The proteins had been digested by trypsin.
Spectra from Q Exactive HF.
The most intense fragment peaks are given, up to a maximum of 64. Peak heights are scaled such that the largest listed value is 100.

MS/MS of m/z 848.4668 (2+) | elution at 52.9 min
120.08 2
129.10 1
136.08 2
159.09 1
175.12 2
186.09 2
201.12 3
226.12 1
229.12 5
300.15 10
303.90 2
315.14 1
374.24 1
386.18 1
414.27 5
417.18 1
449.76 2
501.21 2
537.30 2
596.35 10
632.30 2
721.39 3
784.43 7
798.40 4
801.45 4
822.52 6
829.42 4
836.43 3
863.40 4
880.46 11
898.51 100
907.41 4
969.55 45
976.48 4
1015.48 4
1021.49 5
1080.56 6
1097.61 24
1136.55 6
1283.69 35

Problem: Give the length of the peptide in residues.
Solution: The peptide has 15 residues.

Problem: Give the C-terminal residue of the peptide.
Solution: R, that is, arginine.

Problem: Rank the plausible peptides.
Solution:
1. DIAIWQAPPPAFLTR | secure

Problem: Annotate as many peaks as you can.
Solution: imm. F at 120.08; imm. W at 159.09; y1 at 175.12; a2 at 201.12; b2 at 229.12; b3 at 300.15; WQ internal at 315.14; WQA internal at 386.18; y8++ at 449.76; y7-NH3 at 784.43; y7 at 801.45; y8 at 898.51; y9 at 969.55; y10 at 1097.61; y11 at 1283.69